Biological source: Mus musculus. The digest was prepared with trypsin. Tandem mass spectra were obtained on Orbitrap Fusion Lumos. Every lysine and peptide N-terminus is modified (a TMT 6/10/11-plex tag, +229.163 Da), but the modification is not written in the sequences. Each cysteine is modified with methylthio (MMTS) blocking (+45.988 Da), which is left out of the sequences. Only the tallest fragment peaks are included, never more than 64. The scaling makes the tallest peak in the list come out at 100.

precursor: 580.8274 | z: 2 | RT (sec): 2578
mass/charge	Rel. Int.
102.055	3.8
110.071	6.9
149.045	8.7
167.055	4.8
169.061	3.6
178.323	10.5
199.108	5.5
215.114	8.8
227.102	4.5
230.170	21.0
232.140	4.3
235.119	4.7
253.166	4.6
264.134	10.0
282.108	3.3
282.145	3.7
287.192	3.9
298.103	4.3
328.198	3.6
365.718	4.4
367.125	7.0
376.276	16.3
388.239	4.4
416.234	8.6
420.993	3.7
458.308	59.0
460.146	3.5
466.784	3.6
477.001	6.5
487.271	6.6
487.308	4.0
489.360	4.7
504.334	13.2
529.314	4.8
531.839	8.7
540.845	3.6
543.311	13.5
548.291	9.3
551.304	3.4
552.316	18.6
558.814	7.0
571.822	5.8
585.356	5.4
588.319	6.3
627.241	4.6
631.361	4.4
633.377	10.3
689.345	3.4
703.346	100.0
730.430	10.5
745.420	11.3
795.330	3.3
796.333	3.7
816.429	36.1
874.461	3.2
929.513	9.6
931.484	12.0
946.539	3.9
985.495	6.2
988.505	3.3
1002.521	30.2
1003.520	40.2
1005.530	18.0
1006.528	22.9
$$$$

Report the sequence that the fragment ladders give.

Precursor m/z 580.8274, charge 2+, neutral mass 1159.640 Da.

y series, read from the C-terminus, beginning at water plus a proton (19.018):
y2 232.140: +213.122 = possibly G + R, or N + V
y4 458.308: +226.168 = perhaps L/I + L/I
y? 745.420: +287.112 = possibly T + W
y? 874.461: +129.041 = E
The last y ion falls 286.19 short of MH+, which corresponds to G with the terminal +229.16

For the b series, read from the N-terminus and start from a proton (1.007):
b1 287.192: +286.185 = G with the terminal +229.16
b2 416.234: +129.042 = E
b3 487.271: +71.037 = A
b4 588.319: +101.048 = T
b5 703.346: +115.027 = D
b6 816.429: +113.083 = L/I
b7 929.513: +113.084 = L/I
Spacing between the final b ion and MH+ minus water: 213.12 = possibly G + R, or N + V

Partial sequence: GEATDLL<gap 213.122>. I and L are not distinguished.

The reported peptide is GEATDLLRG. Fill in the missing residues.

Gap 213.122 -> RG (213.123)
Total: 1159.640 Da calculated, 1159.640 Da from the precursor.

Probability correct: 0.99
Interpreted peaks: 102.055 is E immonium, 215.114 is y2-NH3, 230.170 is cleaved tag, 232.140 is y2, 287.192 is b1, 328.198 is y3-NH3, 388.239 is a2, 416.234 is b2, 458.308 is y4, 487.271 is b3, 543.311 is b8++, 571.822 is p-H2O++, 588.319 is b4, 703.346 is b5, 745.420 is y7, 816.429 is b6, 874.461 is y8, 929.513 is b7